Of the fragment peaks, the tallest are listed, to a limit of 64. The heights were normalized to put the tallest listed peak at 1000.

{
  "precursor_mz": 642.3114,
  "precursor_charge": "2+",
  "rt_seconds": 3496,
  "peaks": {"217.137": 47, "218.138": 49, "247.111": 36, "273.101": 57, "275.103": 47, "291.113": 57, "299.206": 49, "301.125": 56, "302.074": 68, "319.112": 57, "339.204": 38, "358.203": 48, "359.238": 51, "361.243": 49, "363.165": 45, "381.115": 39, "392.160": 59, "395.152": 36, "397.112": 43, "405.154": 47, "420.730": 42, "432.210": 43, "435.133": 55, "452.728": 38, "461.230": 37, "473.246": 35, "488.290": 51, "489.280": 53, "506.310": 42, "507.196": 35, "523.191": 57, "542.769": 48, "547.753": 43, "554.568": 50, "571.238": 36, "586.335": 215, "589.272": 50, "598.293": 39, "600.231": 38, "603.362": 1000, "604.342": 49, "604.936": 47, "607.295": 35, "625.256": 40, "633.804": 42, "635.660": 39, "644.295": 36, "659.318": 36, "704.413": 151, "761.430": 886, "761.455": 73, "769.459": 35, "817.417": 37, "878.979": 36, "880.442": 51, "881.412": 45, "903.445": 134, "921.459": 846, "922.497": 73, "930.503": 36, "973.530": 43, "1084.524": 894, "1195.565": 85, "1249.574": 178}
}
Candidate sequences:
1) AQYC[Carbamidomethyl]GTPFLAR - near certain, 99%
Chemical formula: C57H86N16O16S | Monoisotopic mass: 1282.6128 Da | Precursor mass error: -3.6 ppm | Matched intensity: 67% | Cleavages seen: 7 of 10 | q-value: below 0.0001 | Protein: Vacuolar protein sorting-associated protein 1 (vps1, Q9URZ5) | Observed mass: 1282.608 Da | Order not shown by the fragments: A1-Q2, L9-R11
Annotated peaks:
359.238 y3
363.165 b3
452.728 y8-NH3^2
461.230 y8^2
489.280 y4-NH3
506.310 y4
523.191 b4
542.769 y9^2
586.335 y5-NH3
598.293 y10-NH3^2
603.362 y5
633.804 precursor-NH3^2
704.413 y6
761.430 y7
903.445 y8-H2O
921.459 y8
1084.524 y9
1195.565 y10-NH3

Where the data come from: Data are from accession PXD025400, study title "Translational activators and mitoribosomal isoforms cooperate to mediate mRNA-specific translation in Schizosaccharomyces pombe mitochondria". Taxon: Schizosaccharomyces pombe 927. Digestion protease: trypsin. The data come from timsTOF Pro.